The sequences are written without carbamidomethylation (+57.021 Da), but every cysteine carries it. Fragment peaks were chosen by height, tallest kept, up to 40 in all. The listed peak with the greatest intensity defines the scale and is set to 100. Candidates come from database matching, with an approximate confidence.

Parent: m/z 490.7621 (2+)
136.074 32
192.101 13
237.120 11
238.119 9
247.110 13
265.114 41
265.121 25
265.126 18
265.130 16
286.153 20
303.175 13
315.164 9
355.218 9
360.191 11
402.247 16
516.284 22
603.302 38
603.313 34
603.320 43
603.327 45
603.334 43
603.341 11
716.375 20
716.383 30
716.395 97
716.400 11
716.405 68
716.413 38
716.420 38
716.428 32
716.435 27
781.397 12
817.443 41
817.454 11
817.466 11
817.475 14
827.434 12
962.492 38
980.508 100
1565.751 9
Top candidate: YTISNVQR [confident]
Mods: none
Chemical formula: C42H69N13O14
Monoisotopic mass: 979.5087 Da
Explained intensity: 27%
Protein: non-specific serine/threonine protein kinase (D915_004013, A0A4E0RFD5)
Location: 418-425
Organism: Fasciola hepatica
Precursor neutral mass: 979.510 Da
Order taken from the database: Q7-R8
Peak identities:
  303.175 y2 +QR
  402.247 y3 +V
  516.284 y4 +N
  603.320 y5 +S
  716.405 y6 +I
  817.454 y7 +T
  265.121 b2 +YT
  286.153 y2-NH3
  247.110 b2-H2O
  360.191 b3-H2O
  237.120 a2
  315.164 internal-ISN
  136.074 imm. Y

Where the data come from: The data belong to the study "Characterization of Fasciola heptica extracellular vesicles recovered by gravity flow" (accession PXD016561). The biological material was derived from Fasciola hepatica. Experimental condition: material: extracellular vesicles from excretory-secretory products; time: adult stage, 5 h culture; extract: gravity flow dialysis isolation. The peptides come from proteins digested with trypsin.